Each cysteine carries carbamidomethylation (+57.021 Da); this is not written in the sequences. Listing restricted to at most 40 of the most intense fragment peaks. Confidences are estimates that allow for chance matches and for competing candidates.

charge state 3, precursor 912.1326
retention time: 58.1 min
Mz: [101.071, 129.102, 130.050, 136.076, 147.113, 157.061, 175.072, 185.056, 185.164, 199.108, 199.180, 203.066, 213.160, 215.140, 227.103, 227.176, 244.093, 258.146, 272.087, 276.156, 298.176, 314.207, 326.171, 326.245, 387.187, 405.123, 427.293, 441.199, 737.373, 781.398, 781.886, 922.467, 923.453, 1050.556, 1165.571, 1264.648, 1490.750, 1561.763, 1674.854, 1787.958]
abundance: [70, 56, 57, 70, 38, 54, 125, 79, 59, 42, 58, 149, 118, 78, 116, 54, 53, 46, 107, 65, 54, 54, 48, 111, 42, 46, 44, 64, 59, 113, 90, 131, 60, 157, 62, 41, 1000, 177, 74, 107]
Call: DSSDQTTLVLLAPEVDKGQGYLQEK
Confidence in the match: very strong, 99%
Modified residues: none; Molecular formula: C118H192N30O44; Intensity explained: 92%; Bond coverage: 13 of 24; Precursor neutral mass: 2733.376 Da
Marked peaks:
m/z 101.071: immonium Q
m/z 129.102: y1-H2O
m/z 136.076: immonium Y
m/z 147.113: y1
m/z 175.072: a2
m/z 185.056: b2-H2O
m/z 185.164: int(LV-CO)
m/z 199.108: int(PE-CO)
m/z 199.180: int(LL-CO)
m/z 203.066: b2
m/z 213.160: int(LV)
m/z 215.140: int(TL)
m/z 227.103: int(PE)
m/z 227.176: int(LL)
m/z 244.093: int(DQ)
m/z 258.146: y2-H2O
m/z 272.087: b3-H2O
m/z 276.156: y2
m/z 314.207: int(TLV)
m/z 326.171: int(PEV)
m/z 326.245: int(LVL)
m/z 387.187: y3-NH3
m/z 405.123: b4
m/z 427.293: int(TLVL)
m/z 441.199: int(PEVD)
m/z 737.373: y6
m/z 781.398: y14++
m/z 922.467: y8
m/z 1050.556: y9
m/z 1165.571: y10
m/z 1264.648: y11
m/z 1490.750: y13
m/z 1561.763: y14
m/z 1674.854: y15
m/z 1787.958: y16

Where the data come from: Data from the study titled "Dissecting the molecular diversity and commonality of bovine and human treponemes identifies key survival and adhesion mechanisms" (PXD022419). Experimental condition: organism: Treponema pedis; material: cell pellet. Protein digestion was performed with trypsin. Tandem mass spectra were obtained on Q Exactive.